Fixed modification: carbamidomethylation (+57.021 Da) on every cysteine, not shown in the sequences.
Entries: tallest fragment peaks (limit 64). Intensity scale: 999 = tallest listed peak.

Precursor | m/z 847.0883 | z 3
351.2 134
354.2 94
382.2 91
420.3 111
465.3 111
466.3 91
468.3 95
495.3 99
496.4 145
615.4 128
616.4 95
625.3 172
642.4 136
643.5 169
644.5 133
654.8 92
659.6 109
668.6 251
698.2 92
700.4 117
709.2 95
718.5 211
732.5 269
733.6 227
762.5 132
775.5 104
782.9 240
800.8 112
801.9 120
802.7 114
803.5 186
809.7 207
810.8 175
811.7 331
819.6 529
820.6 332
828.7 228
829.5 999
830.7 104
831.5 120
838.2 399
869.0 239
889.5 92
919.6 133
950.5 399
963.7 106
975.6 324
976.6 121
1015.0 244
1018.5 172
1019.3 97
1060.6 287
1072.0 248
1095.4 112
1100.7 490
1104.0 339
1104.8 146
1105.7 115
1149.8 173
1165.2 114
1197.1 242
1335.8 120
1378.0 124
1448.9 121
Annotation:
y(4)	420.3
y(7)	762.5
y(8)	819.6
y(10)	975.6
y(17)(2+)	869.0
b(12)	1335.8
b(12)(2+)	668.6
b(14)(2+)	782.9
b(21)(2+)	1104.0
y(6)-H2O	615.4
y(8) M+1	820.6
y(10) M+1	976.6
Peptide: TPYVFGHEFSGIVEGVGENVSSVK as its M+1 isotope (confidence 20%); TPYVFGHEFSGIVEGVGEN(deam)VSSVK (confidence 5%)
A deamidated peptide is hard to tell from a heavier isotope of the unmodified one.
Observed mass: 2538.243 Da (M+1 peak)

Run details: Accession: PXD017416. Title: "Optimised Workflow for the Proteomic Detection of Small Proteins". Origin (species): Bacillus subtilis subsp. subtilis str. 168. Recorded for this sample: strain: 168 trp+; material: cells; extract: trypsin digest; method: LTQ Orbitrap Elite, CID. Proteins were digested with trypsin. Fragmentation was carried out by CID. Expect fragment mass errors of up to 0.5 m/z.